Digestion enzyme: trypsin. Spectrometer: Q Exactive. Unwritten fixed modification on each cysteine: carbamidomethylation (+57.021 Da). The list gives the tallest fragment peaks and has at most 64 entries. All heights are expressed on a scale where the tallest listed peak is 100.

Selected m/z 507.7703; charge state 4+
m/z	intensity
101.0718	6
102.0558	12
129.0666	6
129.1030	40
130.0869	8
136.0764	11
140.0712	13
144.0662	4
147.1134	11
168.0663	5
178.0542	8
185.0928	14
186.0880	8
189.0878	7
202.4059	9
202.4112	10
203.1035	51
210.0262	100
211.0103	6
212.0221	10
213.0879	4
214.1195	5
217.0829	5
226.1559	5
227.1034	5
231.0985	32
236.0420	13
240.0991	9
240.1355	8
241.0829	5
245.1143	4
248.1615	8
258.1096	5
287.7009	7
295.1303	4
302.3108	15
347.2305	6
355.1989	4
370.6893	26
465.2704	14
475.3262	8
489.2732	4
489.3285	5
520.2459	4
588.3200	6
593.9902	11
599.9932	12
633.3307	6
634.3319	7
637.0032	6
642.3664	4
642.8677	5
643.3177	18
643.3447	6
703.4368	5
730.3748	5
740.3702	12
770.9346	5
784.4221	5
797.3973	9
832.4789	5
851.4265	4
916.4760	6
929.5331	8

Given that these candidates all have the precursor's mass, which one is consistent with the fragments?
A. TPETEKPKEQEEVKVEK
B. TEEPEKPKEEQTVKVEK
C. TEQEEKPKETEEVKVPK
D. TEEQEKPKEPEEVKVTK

Option D.

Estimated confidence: firm
Assigned peaks:
y1: 147.1134
y2: 248.1615
y3: 347.2305
y4: 475.3262
y5^2: 287.7009
y6: 703.4368
y7: 832.4789
y8: 929.5331
y8^2: 465.2704
y11^2: 642.3664
y13^2: 770.9346
y15^3: 599.9932
b2: 231.0985
y1-H2O: 129.1030
y1-NH3: 130.0869
b2-H2O: 213.0879
a2: 203.1035
internal EKP: 355.1989
imm(Q): 101.0718
imm(E): 102.0558
y11^2 iso1: 642.8677